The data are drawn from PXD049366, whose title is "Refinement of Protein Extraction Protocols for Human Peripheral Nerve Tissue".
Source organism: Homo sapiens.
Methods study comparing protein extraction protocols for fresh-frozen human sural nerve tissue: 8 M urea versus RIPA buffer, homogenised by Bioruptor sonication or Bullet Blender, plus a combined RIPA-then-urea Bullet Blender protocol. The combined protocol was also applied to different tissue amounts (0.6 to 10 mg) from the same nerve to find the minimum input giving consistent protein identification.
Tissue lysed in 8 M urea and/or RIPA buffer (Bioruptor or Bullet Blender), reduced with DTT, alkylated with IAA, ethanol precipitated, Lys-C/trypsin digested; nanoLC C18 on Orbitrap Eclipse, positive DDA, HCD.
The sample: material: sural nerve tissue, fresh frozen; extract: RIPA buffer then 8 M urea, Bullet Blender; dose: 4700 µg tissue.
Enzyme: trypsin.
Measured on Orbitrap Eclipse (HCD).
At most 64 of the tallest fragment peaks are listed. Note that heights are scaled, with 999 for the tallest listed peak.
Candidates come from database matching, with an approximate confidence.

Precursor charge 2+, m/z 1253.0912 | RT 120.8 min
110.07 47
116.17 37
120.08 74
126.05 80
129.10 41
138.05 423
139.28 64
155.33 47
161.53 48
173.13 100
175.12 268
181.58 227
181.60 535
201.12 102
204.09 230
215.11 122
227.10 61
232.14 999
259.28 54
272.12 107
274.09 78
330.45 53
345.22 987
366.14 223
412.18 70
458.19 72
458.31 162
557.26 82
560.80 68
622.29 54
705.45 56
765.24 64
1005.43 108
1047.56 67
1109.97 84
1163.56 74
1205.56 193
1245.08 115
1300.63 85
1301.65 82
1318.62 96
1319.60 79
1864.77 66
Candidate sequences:
- DGVADVSIEDSVISLSGDHC(triox)IIGR 35%
- something unlisted 65%
Precursor neutral mass: 2504.168 Da
Peaks accounted for: immonium H 110.07, internal SI-CO 173.13, y1 175.12, internal SI 201.12, y2-NH3 215.11, y2 232.14, b3 272.12, y3 345.22, b5 458.19, y4 458.31, b6 557.26, y9 1005.43, y11 1205.56, b13 1300.63